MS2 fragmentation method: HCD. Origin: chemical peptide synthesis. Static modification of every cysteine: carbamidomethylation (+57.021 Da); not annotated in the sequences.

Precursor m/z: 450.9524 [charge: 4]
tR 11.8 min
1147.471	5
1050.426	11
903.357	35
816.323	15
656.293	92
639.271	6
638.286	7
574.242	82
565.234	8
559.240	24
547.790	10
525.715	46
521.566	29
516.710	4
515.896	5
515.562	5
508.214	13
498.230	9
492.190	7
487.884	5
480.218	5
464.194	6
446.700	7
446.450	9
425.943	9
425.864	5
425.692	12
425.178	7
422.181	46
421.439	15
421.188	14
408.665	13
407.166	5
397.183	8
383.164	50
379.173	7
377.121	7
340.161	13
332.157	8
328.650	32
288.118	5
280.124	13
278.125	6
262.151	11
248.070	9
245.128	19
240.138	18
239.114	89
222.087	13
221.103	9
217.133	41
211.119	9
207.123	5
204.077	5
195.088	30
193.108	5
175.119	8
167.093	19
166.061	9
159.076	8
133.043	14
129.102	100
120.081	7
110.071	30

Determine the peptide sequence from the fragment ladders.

The uncharged mass of the precursor at m/z 450.9524 (4+) is 1799.780 Da.

Beginning at water plus a proton (19.018), read the y ions from the C-terminus:
y1 175.119: +156.101 = R
y2 262.151: +87.032 = S
y3 422.181: +160.030 = C(+57.02)
y4 559.240: +137.059 = H
y5 656.293: +97.053 = P
y6 816.323: +160.030 = C(+57.02)
y7 903.357: +87.034 = S
y8 1050.426: +147.069 = F
y9 1147.471: +97.045 = P
MH+ exceeds the last y ion by 653.32, corresponding to a stretch that the mass alone does not identify

b fragments, read from the N-terminus, starting with one proton (1.007):
b2 239.114: +238.107 = maybe H + T; order not shown
b3 340.161: +101.047 = T
b4 397.183: +57.022 = G

Joining the ladders at b 397.183 and y 1147.471: 257.14 = maybe E + K, or R + T; order not shown

These singly charged ions give only part of the sequence: [238.107 Da]TG[257.14 Da]PFSCPHCSR.

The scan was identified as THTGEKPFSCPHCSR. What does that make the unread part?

The gap of 238.107 is TH, calculated 238.107.
The gap of 257.14 is EK, calculated 257.138.
Peptide mass: 1799.783 Da (calculated).

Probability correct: 99%
Peak labels:
- 175.119: y_1+
- 262.151: y_2+
- 422.181: y_3+
- 559.240: y_4+
- 280.124: y_4++
- 656.293: y_5+
- 328.650: y_5++
- 816.323: y_6+
- 408.665: y_6++
- 903.357: y_7+
- 1050.426: y_8+
- 525.715: y_8++
- 1147.471: y_9+
- 574.242: y_9++
- 383.164: y_9+++
- 638.286: y_10++
- 425.864: y_10+++
- 487.884: y_12+++
- 521.566: y_13+++
- 425.692: y_14++++
- 239.114: b_2+
- 340.161: b_3+
- 397.183: b_4+
- 639.271: y_5-NH3+
- 516.710: y_8-H2O++
- 565.234: y_9-H2O++
- 221.103: b_2-H2O+
- 379.173: b_4-H2O+
- 508.214: b_5-H2O+
- 211.119: a_2+
- 446.450: p-H2O++++
- 446.700: p-NH3++++
- 159.076: internal TG
- 217.133: internal PF-CO
- 245.128: internal PF
- 248.070: internal SC
- 288.118: internal TGE
- 425.178: internal HTGE
- 492.190: internal PFSC
- 110.071: imm(H)
- 120.081: imm(F)
- 133.043: imm(C(cam))
- 425.943: y_14++++ 13C